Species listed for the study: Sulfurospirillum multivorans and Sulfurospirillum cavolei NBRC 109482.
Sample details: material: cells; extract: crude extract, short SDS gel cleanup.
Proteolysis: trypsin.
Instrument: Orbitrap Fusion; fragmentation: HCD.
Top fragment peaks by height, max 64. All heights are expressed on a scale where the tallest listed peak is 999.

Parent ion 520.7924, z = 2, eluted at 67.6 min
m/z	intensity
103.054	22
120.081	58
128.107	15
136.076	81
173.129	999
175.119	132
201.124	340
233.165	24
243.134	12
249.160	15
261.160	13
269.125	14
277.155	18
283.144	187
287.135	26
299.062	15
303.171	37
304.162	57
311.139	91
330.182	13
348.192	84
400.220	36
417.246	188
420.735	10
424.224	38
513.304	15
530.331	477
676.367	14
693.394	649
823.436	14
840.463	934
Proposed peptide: SLFYLLER
Certainty: 0.99
Other candidates: none in contention
PTMs: none
Cleavages seen: 6 of 7
Species: Sulfurospirillum multivorans
Peak annotations:
ion	m/z
y1	175.119
y2	304.162
y3	417.246
y4	530.331
y5	693.394
y6	840.463
y6²⁺	420.735
b2	201.124
b3	348.192
y2-NH3	287.135
y3-NH3	400.220
y4-NH3	513.304
y5-NH3	676.367
y6-NH3	823.436
b3-H2O	330.182
a2	173.129
int LF-CO	233.165
int LE	243.134
int YL-CO	249.160
int LF	261.160
int YL	277.155
int FY-CO	283.144
int FY	311.139
int LFY	424.224
F immonium	120.081
Y immonium	136.076